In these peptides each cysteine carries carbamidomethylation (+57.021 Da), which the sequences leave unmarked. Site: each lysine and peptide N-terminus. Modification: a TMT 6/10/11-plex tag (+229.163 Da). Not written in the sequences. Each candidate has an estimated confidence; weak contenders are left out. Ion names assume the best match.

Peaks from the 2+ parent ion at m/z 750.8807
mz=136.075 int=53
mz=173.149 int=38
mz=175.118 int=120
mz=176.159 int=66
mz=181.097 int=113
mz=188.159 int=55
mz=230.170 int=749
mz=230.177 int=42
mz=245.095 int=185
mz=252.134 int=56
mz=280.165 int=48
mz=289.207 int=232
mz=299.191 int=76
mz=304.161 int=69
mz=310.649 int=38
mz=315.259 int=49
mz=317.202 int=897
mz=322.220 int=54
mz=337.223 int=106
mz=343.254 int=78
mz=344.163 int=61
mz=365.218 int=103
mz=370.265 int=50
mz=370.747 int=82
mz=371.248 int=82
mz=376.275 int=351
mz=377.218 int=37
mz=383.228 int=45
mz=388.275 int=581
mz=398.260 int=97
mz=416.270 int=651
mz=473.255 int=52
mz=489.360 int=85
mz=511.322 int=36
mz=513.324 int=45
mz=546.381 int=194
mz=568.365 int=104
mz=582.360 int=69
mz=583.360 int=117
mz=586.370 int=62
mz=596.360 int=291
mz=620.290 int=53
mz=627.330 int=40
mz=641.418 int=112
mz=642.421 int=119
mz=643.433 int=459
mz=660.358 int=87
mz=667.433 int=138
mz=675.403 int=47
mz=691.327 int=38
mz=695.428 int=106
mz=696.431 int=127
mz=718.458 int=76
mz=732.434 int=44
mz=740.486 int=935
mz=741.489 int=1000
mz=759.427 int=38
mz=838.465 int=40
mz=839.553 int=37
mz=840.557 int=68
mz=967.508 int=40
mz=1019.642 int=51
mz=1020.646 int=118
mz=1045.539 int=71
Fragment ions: 136.075 -> immonium Y, 175.118 -> y1, 230.170 -> tag ion, 304.161 -> y2, 315.259 -> a1, 343.254 -> b1, 675.403 -> b4, 838.465 -> b5, 967.508 -> b6
ID: LFQGYETEER, 90%
PTMs: only the fixed ones
Elemental formula: C64[13C]4H102N15[15N]O22
Precursor mass error: +0.6 ppm
Cleavages seen: 6 of 9
Measured neutral mass: 1499.747 Da
Order taken from the database: F2-G4, T7-E8
Probably mixed in: SVPM[Oxidation]VPPGIK, 2+, precursor 749.96. Ions: 376.275 -> y1, 416.270 -> b2, 489.360 -> y2, 513.324 -> b3, 546.381 -> y3, 643.433 -> y4, 660.358 -> b4, 740.486 -> y5, 759.427 -> b5, 839.553 -> y6

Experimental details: Material from Sus scrofa domesticus was analysed. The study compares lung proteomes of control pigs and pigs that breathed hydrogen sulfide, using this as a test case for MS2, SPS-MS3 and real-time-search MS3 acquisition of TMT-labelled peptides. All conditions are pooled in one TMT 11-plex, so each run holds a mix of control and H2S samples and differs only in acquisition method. Conditions of this sample: material: lung tissue; tmt mix: control and hydrogen sulfide inhalation lung samples; fraction: fraction 4. The proteins underwent trypsin digestion. Instrument = Orbitrap Fusion Lumos; fragmentation = HCD.